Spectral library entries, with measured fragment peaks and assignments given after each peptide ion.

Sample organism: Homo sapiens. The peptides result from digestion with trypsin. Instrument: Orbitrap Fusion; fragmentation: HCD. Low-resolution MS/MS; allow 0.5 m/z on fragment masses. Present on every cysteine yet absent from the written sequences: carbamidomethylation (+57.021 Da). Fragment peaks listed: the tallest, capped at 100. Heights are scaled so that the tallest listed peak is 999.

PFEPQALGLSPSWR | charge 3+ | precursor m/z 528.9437
110.20	125	?
120.12	145	F immonium
129.14	113	?
130.14	94	?
136.11	267	?
143.29	79	?
157.33	141	?
158.17	68	?
159.16	110	W immonium
171.11	132	?
175.19	166	y1
185.13	120	?
187.28	114	?
213.33	106	?
217.16	133	a2
226.22	189	?
228.20	73	?
233.19	80	?
245.16	100	b2
273.27	137	y4(2+)
291.29	96	?
297.22	266	?
299.27	81	?
300.30	168	?
307.72	85	?
327.51	65	?
335.70	188	?
337.24	65	?
356.32	69	?
364.80	68	?
374.14	231	b3
375.18	75	b3 iso1
390.91	77	?
392.46	66	?
407.77	76	?
410.36	104	?
420.99	123	b8(2+)
428.19	69	?
430.17	84	?
431.29	88	y3-17
445.26	99	?
448.21	210	y3
449.21	96	?
458.25	79	y8(2+)
466.36	68	?
467.23	78	?
468.31	87	b9-18(2+)
471.60	81	?
488.27	272	?
489.40	77	?
493.65	71	?
506.90	75	?
512.00	86	b10-18(2+)
513.25	67	?
519.77	112	?
520.59	140	?
532.41	86	?
536.12	86	?
545.30	806	y4
546.39	275	y4 iso1
559.38	97	?
571.42	68	?
575.06	67	?
581.13	88	?
599.30	327	b5
600.24	195	?
602.63	74	?
607.59	68	?
612.18	67	?
632.39	685	y5
633.33	323	y5 iso1
634.44	90	?
635.58	67	?
637.43	86	?
642.43	107	?
654.55	74	?
656.54	69	?
670.36	660	b6
671.42	337	b6 iso1
673.50	81	?
730.20	103	?
745.47	333	y6
746.42	77	y6 iso1
758.56	88	?
801.72	73	?
802.48	999	y7
803.46	494	y7 iso1
804.49	89	?
805.53	94	?
823.38	119	?
829.44	172	?
830.40	70	?
831.52	93	?
840.53	274	b8
841.52	193	?
842.45	71	?
847.64	74	?
915.61	135	y8
925.79	80	?
986.64	146	y9
Confidence: secure, 99%